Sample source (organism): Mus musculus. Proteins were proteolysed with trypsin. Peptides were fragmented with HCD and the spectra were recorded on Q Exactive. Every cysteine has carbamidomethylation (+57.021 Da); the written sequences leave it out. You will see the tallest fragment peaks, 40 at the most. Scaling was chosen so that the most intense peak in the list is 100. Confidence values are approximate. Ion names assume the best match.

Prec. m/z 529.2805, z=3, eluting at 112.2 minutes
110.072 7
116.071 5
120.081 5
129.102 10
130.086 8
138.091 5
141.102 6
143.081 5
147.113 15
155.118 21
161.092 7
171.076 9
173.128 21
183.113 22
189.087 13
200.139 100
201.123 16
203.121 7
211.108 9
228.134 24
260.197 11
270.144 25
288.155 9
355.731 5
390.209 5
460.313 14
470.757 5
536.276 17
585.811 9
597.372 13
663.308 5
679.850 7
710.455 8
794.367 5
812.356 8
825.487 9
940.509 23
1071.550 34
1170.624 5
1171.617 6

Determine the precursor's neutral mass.
Take the m/z, subtract 1.00728, multiply what remains by 3, and you get 1584.820 Da.

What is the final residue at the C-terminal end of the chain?
That is lysine (K).

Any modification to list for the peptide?
None to report.

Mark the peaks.
y1 (147.11) | y2 (260.20) | y4 (460.31) | y5 (597.37) | y6 (710.46) | y6++ (355.73) | y7 (825.49) | y8 (940.51) | y8++ (470.76) | y9 (1071.55) | y9++ (536.28) | y10 (1170.62) | y10++ (585.81) | y12++ (679.85) | b2 (228.13) | y1-H2O (129.10) | y1-NH3 (130.09) | b2-NH3 (211.11) | a2 (200.14) | ST-CO internal (161.09) | ST-H2O internal (171.08) | LS-CO internal (173.13) | LS-H2O internal (183.11) | ST internal (189.09) | LS internal (201.12) | STV-H2O internal (270.14) | STV internal (288.16) | Imm-H (110.07)

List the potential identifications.
  NLSTVMDDIHTVLK | near certain

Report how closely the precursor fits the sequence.
By calculation the m/z is 529.2800, which means an error of +1.0 ppm.